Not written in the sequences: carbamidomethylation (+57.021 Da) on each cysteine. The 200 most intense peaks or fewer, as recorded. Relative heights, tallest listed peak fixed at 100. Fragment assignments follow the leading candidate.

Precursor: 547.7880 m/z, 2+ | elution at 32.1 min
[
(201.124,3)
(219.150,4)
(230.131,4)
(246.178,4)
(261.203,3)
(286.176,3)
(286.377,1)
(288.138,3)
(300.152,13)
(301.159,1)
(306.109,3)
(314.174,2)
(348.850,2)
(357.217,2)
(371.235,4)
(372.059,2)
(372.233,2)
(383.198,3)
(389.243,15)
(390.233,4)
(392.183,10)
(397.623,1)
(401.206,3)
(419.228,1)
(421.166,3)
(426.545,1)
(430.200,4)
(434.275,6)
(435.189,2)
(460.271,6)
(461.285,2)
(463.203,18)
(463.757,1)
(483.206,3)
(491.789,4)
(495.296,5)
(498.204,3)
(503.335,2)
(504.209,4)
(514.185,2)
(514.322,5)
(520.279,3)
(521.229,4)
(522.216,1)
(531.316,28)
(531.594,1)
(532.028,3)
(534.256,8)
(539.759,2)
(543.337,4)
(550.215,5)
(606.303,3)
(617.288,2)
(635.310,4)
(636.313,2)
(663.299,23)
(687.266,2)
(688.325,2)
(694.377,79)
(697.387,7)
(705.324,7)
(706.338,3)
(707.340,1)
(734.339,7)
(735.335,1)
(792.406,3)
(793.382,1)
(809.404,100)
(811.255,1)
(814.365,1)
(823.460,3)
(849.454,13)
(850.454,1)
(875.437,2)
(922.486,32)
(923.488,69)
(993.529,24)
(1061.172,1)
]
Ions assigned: 389.243: y3, 460.271: y4, 531.316: y5, 694.377: y6, 809.404: y7, 922.486: y8, 993.529: y9, 286.176: b3, 401.206: b4, 635.310: b6, 706.338: b7, 371.235: y3-H2O, 383.198: b4-H2O, 617.288: b6-H2O, 688.325: b7-H2O, 392.183: internal-LDY, 435.189: internal-YAAE, 636.313: b6 13C, 707.340: b7 13C
Hits:
#1 TALDYAAELK: very strong, 99%
Modified residues: none | Calculated mass: 1093.5655 Da | Mass error: -3.7 ppm | Bonds covered: 7 of 9 | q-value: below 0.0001 | Protein match: Uncharacterized conserved protein YegJ, DUF2314 family (SAMN05444388_102210, A0A1M5IRD1) | Measured neutral mass: 1093.561 Da

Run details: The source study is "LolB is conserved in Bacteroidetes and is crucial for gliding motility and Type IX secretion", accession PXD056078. The analysed material came from Flavobacterium johnsoniae. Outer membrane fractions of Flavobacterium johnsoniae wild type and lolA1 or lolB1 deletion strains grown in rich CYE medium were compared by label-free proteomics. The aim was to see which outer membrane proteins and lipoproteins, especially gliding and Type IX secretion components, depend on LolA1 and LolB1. Digestion protease: trypsin. For these measurements the instrument was timsTOF Pro.